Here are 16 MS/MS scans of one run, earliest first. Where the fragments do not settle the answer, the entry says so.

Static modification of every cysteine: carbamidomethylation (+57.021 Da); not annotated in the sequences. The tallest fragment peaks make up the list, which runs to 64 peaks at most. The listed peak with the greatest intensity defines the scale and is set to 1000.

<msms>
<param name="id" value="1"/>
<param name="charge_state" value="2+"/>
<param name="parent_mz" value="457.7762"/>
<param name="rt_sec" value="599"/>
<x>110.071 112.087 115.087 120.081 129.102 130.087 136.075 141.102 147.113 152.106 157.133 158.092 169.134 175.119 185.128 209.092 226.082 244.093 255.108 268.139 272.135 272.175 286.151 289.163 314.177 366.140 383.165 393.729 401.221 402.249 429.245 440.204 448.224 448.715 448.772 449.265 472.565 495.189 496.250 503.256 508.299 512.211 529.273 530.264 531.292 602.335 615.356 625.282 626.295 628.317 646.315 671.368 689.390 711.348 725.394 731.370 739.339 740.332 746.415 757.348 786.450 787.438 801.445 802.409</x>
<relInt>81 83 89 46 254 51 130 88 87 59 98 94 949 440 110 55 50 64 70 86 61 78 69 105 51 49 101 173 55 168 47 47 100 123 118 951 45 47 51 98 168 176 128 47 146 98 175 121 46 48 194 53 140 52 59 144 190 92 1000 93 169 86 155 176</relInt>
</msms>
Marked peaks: 175.119 [y1+]; 531.292 [y4+]; 602.335 [y5+]; 786.450 [y7+]; 393.729 [y7++]; 158.092 [y1-NH3+]; 448.772 [parent-H2O++]; 449.265 [parent-NH3++]; 112.087 [R-NH3 immonium]
Possible identities:
#1 KLAAQEVR (0.65)

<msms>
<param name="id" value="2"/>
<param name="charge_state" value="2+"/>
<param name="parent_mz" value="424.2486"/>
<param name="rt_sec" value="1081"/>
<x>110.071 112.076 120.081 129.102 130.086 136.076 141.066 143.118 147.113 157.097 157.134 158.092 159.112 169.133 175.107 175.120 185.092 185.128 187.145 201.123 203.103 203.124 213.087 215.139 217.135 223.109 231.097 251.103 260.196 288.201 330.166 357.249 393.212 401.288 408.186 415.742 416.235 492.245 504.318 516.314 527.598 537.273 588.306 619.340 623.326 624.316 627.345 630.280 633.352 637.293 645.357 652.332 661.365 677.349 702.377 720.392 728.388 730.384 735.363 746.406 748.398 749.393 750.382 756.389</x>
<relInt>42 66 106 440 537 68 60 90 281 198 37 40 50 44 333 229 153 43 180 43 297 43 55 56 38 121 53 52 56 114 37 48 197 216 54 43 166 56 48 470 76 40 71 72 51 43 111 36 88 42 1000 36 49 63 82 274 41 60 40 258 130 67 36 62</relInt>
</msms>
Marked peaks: nothing assigned
Possible identities: unassigned

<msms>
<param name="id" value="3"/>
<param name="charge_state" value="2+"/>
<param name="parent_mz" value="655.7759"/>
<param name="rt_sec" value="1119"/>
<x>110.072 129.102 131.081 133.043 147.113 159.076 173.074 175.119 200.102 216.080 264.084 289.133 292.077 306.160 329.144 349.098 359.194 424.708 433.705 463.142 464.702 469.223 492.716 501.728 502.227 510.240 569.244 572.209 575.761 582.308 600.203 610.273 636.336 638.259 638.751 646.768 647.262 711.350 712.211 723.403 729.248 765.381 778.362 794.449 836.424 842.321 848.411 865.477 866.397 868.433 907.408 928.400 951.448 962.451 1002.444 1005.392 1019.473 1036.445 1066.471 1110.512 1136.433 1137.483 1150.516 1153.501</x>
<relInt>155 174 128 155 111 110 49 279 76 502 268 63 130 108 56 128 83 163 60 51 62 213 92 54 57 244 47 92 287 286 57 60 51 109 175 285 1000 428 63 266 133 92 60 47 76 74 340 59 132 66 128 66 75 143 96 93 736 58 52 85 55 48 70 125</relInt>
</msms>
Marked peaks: nothing assigned
Possible identities: unidentified

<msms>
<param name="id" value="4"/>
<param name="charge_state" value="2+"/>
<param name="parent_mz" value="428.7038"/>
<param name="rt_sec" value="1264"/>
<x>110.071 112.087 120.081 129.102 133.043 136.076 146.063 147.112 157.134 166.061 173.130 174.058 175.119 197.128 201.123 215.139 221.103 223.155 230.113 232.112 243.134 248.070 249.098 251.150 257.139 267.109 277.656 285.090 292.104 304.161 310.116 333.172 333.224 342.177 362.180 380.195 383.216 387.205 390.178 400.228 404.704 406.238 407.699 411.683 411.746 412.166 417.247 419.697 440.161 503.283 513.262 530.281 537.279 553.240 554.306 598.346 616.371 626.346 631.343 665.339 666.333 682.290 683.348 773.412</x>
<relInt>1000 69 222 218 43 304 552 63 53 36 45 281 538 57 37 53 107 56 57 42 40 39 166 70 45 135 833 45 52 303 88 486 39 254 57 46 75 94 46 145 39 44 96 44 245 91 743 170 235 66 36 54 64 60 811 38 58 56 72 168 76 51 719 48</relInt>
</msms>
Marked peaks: nothing assigned
Possible identities: unknown

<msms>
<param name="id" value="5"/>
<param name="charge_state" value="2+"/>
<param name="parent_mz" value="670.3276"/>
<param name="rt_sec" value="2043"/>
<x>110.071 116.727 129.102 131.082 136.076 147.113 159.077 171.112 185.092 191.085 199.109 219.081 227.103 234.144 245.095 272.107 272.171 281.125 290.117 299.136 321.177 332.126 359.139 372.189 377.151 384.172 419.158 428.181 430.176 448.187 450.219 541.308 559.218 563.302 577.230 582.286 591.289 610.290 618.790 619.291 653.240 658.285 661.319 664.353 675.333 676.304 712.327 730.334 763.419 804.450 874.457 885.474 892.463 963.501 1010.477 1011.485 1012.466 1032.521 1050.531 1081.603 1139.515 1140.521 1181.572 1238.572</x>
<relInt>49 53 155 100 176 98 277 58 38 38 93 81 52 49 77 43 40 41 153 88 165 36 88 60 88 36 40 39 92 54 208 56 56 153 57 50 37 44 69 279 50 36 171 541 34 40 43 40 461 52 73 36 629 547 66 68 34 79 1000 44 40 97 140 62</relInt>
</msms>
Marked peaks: 147.113 [y1+]; 892.463 [y7+]; 963.501 [y8+]; 1050.531 [y9+]; 219.081 [b2+]; 290.117 [b3+]; 377.151 [b4+]; 448.187 [b5+]; 129.102 [y1-H2O+]; 874.457 [y7-H2O+]; 1032.521 [y9-H2O+]; 272.107 [b3-H2O+]; 359.139 [b4-H2O+]; 430.176 [b5-H2O+]; 191.085 [a2+]; 661.319 [parent-H2O++]; 131.082 [int AS-CO]; 159.077 [int AS]
Possible identities:
#1 M[+15.9949]AASATQCRVTK (0.45)

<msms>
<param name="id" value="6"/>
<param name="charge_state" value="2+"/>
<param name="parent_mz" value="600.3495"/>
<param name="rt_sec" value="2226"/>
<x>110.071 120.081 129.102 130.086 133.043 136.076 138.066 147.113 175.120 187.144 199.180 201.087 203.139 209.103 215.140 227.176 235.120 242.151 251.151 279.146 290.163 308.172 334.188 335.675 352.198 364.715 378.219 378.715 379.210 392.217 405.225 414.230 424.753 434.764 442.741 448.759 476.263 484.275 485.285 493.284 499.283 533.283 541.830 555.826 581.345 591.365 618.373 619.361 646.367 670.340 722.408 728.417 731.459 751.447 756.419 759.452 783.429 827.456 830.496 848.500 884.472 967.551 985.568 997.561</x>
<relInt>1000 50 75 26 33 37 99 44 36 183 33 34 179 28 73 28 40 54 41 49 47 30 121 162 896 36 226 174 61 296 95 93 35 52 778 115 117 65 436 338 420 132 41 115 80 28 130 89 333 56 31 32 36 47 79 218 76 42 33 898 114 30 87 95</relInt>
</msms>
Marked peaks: nothing assigned
Possible identities: none found

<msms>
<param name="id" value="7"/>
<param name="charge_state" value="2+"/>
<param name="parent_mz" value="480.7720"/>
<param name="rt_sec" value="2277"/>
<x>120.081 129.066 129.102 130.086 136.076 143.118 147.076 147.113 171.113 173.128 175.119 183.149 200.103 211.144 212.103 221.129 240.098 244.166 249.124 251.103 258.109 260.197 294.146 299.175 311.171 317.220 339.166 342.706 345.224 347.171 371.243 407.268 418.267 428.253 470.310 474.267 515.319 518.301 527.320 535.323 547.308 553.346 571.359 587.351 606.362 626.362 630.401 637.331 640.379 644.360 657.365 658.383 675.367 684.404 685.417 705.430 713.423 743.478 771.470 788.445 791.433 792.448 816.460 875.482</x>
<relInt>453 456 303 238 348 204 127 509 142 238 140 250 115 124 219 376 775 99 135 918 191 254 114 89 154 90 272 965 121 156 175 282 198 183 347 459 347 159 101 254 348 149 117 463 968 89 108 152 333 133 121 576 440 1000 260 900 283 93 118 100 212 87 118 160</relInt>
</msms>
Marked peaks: 147.113 [y1+]; 260.197 [y2+]; 317.220 [y3+]; 428.253 [b4+]; 129.102 [y1-H2O+]; 130.086 [y1-NH3+]; 311.171 [b3-H2O+]
Possible identities:
#1 KEAVTDGLK (0.50)

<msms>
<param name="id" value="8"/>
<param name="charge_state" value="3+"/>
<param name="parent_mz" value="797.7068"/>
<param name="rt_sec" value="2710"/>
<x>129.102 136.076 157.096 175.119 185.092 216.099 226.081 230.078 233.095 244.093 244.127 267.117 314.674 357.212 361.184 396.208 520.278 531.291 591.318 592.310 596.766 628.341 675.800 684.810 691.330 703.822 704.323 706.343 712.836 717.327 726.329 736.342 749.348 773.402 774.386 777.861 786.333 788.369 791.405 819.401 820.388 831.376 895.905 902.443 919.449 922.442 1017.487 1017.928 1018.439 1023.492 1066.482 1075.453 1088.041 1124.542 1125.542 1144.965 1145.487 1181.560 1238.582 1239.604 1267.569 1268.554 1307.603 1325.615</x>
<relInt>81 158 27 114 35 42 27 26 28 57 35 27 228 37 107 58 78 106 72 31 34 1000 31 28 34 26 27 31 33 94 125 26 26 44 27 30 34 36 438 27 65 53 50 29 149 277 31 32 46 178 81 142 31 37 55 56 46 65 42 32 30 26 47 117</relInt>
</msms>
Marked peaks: nothing assigned
Possible identities: unidentified
Part of the spectrum fits: KDLYANNVM[+15.9949]SGGTTMYPGIADR (3+, m/z 797.37): 175.119 [y1+]; 357.212 [b3+]; 361.184 [y3+]; 520.278 [b4+]; 531.291 [y5+]; 628.341 [y6+]; 791.405 [y7+]; 819.401 [b7+]; 922.442 [y8+]; 1023.492 [y9+]; 1124.542 [y10+]; 1181.560 [y11+]; 1238.582 [y12+]; 1325.615 [y13+]

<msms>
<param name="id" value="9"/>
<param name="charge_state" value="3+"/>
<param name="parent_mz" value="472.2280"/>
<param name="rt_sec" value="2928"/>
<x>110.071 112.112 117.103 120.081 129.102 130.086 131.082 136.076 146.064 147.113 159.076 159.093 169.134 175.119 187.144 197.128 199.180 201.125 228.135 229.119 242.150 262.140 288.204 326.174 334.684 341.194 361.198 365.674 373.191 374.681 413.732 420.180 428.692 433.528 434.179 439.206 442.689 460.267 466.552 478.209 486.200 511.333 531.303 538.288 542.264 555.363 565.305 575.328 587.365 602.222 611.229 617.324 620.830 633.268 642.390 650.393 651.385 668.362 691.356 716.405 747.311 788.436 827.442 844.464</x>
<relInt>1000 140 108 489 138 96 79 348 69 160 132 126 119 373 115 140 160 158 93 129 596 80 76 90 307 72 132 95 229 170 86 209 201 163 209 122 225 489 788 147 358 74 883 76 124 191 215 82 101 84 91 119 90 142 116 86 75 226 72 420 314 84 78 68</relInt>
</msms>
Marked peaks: nothing assigned
Possible identities: unknown

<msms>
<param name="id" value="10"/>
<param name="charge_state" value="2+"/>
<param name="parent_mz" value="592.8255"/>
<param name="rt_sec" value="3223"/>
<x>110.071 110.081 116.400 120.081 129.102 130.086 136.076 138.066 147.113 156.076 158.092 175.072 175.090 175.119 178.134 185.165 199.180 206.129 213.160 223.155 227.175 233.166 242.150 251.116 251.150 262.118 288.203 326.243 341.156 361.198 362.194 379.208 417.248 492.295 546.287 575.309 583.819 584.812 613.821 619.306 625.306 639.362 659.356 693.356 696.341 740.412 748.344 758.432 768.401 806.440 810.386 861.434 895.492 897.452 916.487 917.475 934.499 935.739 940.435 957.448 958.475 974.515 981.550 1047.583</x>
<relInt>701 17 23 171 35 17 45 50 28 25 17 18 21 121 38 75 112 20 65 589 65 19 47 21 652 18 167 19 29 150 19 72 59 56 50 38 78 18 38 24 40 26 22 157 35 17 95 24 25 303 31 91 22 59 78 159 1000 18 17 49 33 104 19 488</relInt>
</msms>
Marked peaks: nothing assigned
Possible identities: unidentified

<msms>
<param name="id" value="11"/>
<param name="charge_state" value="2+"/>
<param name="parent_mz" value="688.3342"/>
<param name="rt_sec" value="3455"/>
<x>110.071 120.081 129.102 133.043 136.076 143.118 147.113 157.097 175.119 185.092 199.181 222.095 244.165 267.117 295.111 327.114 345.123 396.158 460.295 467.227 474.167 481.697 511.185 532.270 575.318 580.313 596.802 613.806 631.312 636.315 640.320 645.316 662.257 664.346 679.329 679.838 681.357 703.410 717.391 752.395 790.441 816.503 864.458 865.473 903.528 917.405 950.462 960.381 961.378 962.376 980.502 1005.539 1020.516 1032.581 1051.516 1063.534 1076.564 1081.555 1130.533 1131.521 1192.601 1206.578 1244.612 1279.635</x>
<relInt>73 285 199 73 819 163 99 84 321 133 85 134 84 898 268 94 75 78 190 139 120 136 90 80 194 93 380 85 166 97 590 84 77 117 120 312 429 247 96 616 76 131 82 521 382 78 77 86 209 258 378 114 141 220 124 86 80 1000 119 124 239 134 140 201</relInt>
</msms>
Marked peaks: nothing assigned
Possible identities: no peptide assigned

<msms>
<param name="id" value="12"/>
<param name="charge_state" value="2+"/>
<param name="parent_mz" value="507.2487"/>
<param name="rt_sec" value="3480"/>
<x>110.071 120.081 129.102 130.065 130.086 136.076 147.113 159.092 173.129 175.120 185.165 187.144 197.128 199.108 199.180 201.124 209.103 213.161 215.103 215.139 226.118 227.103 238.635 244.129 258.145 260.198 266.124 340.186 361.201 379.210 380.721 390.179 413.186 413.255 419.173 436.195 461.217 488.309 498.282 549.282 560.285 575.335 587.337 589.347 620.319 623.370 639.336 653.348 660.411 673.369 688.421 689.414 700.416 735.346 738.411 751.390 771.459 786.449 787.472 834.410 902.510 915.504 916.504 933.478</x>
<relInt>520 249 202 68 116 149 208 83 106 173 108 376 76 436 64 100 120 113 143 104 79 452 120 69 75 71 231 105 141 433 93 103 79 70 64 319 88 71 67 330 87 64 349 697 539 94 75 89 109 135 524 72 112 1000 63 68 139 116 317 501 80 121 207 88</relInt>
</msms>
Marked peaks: nothing assigned
Possible identities: unknown
Part of the spectrum fits: HQLPLVVDAICTR (3+, m/z 507.95): 175.120 [y1+]; 266.124 [b2+]; 379.210 [b3+]; 436.195 [y3+]; 549.282 [y4+]; 589.347 [b5+]; 620.319 [y5+]; 735.346 [y6+]; 834.410 [y7+]; 902.510 [b8+]; 933.478 [y8+]

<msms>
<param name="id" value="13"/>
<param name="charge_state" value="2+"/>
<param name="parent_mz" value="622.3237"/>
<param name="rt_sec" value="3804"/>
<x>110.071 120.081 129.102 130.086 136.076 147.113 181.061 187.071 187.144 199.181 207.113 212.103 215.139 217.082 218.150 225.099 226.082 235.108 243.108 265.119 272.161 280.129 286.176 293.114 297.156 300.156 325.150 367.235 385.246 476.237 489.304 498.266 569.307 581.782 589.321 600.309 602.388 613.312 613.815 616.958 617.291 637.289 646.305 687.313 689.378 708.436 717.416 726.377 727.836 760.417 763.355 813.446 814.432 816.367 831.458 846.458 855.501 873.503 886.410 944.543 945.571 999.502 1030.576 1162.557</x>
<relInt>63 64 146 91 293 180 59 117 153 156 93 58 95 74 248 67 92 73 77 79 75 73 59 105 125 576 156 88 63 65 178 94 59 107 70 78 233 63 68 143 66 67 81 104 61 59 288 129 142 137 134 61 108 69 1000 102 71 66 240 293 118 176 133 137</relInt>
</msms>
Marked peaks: 498.266 [y4+]; 569.307 [y5+]; 613.312 [parent-H2O++]; 613.815 [parent-NH3++]; 120.081 [F immonium]
Possible identities:
#1 GFLEDLAPPER (0.45)
Looks chimeric with: QNVAYEYLCHLEEAK (3+, m/z 622.96): 147.113 [y1+]; 218.150 [y2+]; 243.108 [b2+]; 476.237 [y4+]; 589.321 [y5+]; 726.377 [y6+]; 886.410 [y7+]; 1162.557 [y9+]

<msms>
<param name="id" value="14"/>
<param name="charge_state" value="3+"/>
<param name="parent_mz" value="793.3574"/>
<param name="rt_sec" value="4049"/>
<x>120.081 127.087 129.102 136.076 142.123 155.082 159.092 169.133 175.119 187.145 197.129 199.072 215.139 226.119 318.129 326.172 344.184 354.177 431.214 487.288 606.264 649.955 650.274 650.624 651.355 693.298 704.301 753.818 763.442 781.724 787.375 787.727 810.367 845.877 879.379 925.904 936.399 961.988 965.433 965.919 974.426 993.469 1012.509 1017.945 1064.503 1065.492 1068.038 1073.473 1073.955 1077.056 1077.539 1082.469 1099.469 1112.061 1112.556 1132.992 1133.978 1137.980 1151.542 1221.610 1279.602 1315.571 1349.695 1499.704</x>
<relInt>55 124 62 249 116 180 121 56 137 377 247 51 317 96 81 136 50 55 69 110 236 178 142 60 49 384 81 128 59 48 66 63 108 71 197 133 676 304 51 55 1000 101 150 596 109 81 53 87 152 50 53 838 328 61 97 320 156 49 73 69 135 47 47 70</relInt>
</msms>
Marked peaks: nothing assigned
Possible identities: unidentified

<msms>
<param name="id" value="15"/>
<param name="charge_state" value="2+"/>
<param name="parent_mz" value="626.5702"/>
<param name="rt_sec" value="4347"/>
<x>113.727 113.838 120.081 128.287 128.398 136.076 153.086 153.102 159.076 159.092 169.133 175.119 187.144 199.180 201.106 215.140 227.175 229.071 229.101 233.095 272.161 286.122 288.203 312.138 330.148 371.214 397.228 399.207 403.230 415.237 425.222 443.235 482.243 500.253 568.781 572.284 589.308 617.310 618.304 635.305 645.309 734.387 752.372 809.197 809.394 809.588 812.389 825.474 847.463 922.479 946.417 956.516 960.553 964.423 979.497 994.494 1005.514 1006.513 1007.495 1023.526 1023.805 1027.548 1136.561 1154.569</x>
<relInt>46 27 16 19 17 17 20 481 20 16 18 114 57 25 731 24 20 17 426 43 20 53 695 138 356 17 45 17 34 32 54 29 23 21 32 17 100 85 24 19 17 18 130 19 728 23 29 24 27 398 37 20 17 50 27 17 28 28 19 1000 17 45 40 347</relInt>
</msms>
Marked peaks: nothing assigned
Possible identities: not identified
Part of the spectrum fits: PMTLGYWDIR (2+, m/z 626.31): 175.119 [y1+]; 229.101 [b2+]; 288.203 [y2+]; 330.148 [b3+]; 403.230 [y3+]; 443.235 [b4+]; 500.253 [b5+]; 589.308 [y4+]; 752.372 [y5+]; 809.394 [y6+]; 922.479 [y7+]; 964.423 [b8+]; 1023.526 [y8+]; 1154.569 [y9+]

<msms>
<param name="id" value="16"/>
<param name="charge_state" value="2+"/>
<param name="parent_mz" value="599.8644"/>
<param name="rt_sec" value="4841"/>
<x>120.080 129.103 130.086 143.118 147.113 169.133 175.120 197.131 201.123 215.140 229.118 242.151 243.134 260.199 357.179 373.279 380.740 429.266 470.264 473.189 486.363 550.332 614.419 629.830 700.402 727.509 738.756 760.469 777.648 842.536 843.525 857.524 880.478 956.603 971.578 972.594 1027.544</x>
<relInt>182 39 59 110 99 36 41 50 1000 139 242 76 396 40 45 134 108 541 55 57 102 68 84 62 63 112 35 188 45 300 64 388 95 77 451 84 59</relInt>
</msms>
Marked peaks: 147.113 [y1+]; 260.199 [y2+]; 373.279 [y3+]; 486.363 [y4+]; 956.603 [y8+]; 243.134 [b2+]; 357.179 [b6++]; 470.264 [b8++]; 129.103 [y1-H2O+]; 130.086 [y1-NH3+]; 215.140 [a2+]; 120.080 [F immonium]
Possible identities:
#1 LEHFVSILLK (0.65)

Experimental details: The origin of the sample is Mus musculus. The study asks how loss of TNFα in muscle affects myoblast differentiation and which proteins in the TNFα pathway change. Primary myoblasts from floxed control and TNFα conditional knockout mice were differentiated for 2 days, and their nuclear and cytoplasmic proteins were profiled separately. Sample conditions: material: primary myoblasts; genotype: floxed control (Tnf flox); time: 2 days differentiation; extract: cytoplasmic protein fraction. Enzyme: trypsin. Acquired on Orbitrap Exploris 480 with HCD.